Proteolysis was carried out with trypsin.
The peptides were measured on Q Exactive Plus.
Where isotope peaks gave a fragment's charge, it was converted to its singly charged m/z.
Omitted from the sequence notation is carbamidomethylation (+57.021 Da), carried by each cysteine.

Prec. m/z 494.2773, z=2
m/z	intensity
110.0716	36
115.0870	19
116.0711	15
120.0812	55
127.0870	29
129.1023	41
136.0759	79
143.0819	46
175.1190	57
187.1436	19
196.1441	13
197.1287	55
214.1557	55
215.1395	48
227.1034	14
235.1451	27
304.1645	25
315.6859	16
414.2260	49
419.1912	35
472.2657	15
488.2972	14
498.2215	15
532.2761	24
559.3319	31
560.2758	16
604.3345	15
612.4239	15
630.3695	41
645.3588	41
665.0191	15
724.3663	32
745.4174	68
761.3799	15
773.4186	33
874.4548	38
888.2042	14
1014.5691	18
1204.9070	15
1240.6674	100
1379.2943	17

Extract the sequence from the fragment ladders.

In neutral form, the 2+ precursor at m/z 494.2773 has a mass of 986.540 Da.

Start at 19.018 (water plus a proton) and follow the y series from the C-terminus:
y1 175.1190: +156.1012 = R
y2 304.1645: +129.0455 = E
y3 419.1912: +115.0267 = D
y4 532.2761: +113.0849 = L/I
y5 645.3588: +113.0827 = L/I
y6 773.4186: +128.0598 = Q
y7 874.4548: +101.0362 = T
Mass difference, last y ion to MH+: 113.09 = L/I

Record: peptide LTQLLDER, matched; mass 986.540 Da, calculated. The mass differences alone cannot distinguish L from I.

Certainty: 0.99
Annotated peaks:
175.12 → y1
187.14 → a2
197.13 → b2-H2O
215.14 → b2
304.16 → y2
419.19 → y3
532.28 → y4
645.36 → y5
773.42 → y6
874.45 → y7